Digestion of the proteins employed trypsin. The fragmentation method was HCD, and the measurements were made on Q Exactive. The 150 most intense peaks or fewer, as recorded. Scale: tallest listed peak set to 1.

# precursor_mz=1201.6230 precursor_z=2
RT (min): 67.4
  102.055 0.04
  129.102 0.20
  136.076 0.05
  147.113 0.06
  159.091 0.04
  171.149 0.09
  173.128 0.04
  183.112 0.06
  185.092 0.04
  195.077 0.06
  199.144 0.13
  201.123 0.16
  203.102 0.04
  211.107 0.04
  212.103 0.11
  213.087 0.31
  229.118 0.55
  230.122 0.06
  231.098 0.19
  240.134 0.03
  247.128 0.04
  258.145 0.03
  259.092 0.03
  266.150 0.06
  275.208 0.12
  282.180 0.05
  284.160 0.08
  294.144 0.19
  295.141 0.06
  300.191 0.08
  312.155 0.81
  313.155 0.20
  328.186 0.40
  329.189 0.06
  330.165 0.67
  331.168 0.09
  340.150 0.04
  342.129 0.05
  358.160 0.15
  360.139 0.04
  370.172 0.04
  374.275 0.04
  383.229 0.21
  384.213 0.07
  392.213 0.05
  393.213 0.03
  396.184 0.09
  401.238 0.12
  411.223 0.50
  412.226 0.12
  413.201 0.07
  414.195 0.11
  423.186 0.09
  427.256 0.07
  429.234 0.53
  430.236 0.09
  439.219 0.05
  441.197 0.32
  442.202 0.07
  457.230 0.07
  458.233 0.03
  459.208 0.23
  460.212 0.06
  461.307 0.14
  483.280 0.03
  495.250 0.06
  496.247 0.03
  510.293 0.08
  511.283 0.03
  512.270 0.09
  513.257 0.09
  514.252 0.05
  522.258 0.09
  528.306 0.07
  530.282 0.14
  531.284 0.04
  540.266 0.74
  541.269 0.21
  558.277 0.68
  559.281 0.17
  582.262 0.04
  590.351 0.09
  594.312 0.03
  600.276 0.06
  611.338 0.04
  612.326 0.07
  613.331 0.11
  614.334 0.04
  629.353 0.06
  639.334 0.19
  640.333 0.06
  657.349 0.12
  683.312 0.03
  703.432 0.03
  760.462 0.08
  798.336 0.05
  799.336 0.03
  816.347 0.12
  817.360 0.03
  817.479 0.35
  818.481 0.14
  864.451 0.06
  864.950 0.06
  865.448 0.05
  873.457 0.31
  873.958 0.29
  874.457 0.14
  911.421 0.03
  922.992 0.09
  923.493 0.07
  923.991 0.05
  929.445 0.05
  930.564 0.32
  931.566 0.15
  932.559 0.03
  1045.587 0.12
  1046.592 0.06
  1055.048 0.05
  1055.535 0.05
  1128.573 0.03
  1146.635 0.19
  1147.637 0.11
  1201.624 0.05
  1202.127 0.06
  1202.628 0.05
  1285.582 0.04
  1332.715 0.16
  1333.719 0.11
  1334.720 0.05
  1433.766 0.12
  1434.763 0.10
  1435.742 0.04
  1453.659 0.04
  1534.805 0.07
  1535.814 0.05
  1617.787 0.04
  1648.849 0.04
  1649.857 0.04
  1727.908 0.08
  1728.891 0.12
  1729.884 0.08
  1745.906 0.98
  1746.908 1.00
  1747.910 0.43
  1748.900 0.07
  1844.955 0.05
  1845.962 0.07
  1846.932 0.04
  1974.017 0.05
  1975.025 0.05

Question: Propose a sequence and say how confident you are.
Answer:
#1 ETVVEVPNTTWTDIGGLESVKK (firm, 99%)

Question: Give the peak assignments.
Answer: 102.055 = a1 | 129.102 = y1-18 | 147.113 = y1 | 159.091 = imm W | 171.149 = int. VV-28 | 173.128 = int. TV-28 | 183.112 = int. TV-18 | 199.144 = int. VV | 201.123 = int. TV | 203.102 = a2 | 211.107 = int. VE-18 | 212.103 = int. PN | 213.087 = b2-18 | 229.118 = int. VE | 230.122 = int. VE isotope | 231.098 = b2 | 275.208 = y2 | 282.180 = int. TVV-18 | 300.191 = int. TVV | 312.155 = b3-18 | 313.155 = b3-18 isotope | 328.186 = int. VVE | 329.189 = int. VVE isotope | 330.165 = b3 | 331.168 = b3 isotope | 374.275 = y3 | 401.238 = a4 | 411.223 = b4-18 | 412.226 = b4-18 isotope | 414.195 = int. PNTT | 427.256 = int. VVEV | 429.234 = b4 | 430.236 = b4 isotope | 461.307 = y4 | 530.282 = a5 | 531.284 = a5 isotope | 540.266 = b5-18 | 541.269 = b5-18 isotope | 558.277 = b5 | 559.281 = b5 isotope | 590.351 = y5 | 600.276 = int. PNTTW | 629.353 = a6 | 639.334 = b6-18 | 640.333 = b6-18 isotope | 657.349 = b6 | 703.432 = y6 | 760.462 = y7 | 817.479 = y8 | 818.481 = y8 isotope | 864.451 = y16-18^2+ | 864.950 = y16-18^2+ isotope | 865.448 = y16-18^2+ 2nd isotope | 873.457 = y16^2+ | 873.958 = y16^2+ isotope | 874.457 = y16^2+ 2nd isotope | 922.992 = y17^2+ | 923.493 = y17^2+ isotope | 923.991 = y17^2+ 2nd isotope | 930.564 = y9 | 931.566 = y9 isotope | 1045.587 = y10 | 1046.592 = y10 isotope | 1128.573 = b21^2+ | 1146.635 = y11 | 1147.637 = y11 isotope | 1201.624 = precursor^2+ | 1202.127 = precursor^2+ isotope | 1202.628 = precursor^2+ 2nd isotope | 1332.715 = y12 | 1333.719 = y12 isotope | 1334.720 = y12 2nd isotope | 1433.766 = y13 | 1434.763 = y13 isotope | 1534.805 = y14 | 1535.814 = y14 isotope | 1648.849 = y15 | 1649.857 = y15 isotope | 1727.908 = y16-18 | 1728.891 = y16-17 | 1729.884 = y16-17 isotope | 1745.906 = y16 | 1746.908 = y16 isotope | 1747.910 = y16 2nd isotope | 1748.900 = y16 3rd isotope | 1974.017 = y18 | 1975.025 = y18 isotope

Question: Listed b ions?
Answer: b2, b3, b4, b5, b6 and b21.